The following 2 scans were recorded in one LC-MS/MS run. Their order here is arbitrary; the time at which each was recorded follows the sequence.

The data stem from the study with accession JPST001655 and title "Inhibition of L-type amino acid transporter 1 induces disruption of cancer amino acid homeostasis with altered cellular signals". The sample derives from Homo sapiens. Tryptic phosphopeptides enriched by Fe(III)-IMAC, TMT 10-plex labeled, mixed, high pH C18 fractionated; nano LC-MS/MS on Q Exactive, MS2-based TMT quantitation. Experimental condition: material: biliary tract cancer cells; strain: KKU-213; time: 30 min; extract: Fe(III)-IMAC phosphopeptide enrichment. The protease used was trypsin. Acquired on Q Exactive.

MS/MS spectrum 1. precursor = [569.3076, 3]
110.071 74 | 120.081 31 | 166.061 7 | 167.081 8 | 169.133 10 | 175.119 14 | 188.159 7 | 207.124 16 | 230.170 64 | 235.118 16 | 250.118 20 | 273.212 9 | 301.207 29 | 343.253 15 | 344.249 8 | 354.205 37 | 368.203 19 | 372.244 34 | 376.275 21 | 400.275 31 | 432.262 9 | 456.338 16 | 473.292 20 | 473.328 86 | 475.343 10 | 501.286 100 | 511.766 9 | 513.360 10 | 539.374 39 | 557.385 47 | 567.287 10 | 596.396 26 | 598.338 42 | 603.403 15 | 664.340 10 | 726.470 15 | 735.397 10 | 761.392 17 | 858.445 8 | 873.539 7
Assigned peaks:
376.275 → y1
473.328 → y2
301.207 → b1
372.244 → b2
501.286 → b3
598.338 → b4
735.397 → b5
368.203 → b5^2+
726.470 → y5-H3PO4
873.539 → y6-H3PO4
511.766 → b8-H3PO4^2+
273.212 → a1
344.249 → a2
473.292 → a3
207.124 → int PH-CO
235.118 → int PH
110.071 → H immonium
120.081 → F immonium
230.170 → whole tag
Ranking:
#1 (+229.16)-AAEPHFGT(+79.97)LPK(+229.16) 0.99
Elution time: 63.1 minutes

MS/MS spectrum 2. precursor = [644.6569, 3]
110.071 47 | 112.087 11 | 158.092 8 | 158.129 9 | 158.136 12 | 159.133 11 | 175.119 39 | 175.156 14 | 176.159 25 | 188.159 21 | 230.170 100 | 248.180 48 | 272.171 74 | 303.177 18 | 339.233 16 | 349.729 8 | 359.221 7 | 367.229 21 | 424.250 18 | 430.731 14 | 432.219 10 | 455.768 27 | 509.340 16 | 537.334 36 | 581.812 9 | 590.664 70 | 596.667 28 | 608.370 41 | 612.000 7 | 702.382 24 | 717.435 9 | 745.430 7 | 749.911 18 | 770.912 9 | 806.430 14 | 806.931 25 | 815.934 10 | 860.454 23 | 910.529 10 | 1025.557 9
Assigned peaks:
175.119 → y1
272.171 → y2
367.229 → b1
424.250 → b2
537.334 → b3
608.370 → b4
745.430 → b5
860.454 → b6
430.731 → b6^2+
158.092 → y1-NH3
349.729 → y4-H3PO4^2+
339.233 → a1
509.340 → a3
717.435 → a5
612.000 → prec-H3PO4^3+
110.071 → H immonium
112.087 → R-NH3 immonium
230.170 → whole tag
Ranking:
#1 (+229.16)-HGLAHDEM(+15.99)K(+229.16)S(+79.97)PR 0.99
Elution time: 31.7 minutes